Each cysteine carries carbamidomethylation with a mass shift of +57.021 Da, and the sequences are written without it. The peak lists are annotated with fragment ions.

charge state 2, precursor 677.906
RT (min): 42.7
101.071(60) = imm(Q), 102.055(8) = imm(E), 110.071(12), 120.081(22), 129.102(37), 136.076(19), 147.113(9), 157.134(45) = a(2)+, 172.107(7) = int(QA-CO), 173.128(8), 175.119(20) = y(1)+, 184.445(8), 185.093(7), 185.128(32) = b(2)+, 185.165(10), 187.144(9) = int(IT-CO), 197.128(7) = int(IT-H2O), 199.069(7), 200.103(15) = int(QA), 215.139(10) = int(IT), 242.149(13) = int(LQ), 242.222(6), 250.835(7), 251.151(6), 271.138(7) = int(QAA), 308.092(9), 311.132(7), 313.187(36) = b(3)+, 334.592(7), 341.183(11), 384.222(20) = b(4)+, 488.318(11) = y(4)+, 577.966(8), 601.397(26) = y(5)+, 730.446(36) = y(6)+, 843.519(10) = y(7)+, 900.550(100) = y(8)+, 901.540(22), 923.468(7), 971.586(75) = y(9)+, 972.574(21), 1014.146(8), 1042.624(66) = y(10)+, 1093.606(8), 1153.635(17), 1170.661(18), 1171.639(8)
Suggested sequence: ALQAAGLEITVIR
ID confidence: confident, 99%
Molecular formula: C60H107N17O18 | Theoretical neutral mass: 1353.7980 Da | Bond coverage: 9 of 12 | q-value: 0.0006 | From protein: Small ribosomal subunit protein uS11 (rpsK, E6MHJ9) | Measured neutral mass: 1353.797 Da | Order not fixed by the main ion series: A1-L2, T10-I12

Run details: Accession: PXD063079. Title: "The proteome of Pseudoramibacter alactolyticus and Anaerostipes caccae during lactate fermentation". Organisms in this study: Anaerostipes caccae and Pseudoramibacter alactolyticus. The sample: material: cells; time: mid-exponential phase. The sample was digested using trypsin. Mass spectrometer Q Exactive, fragmentation HCD.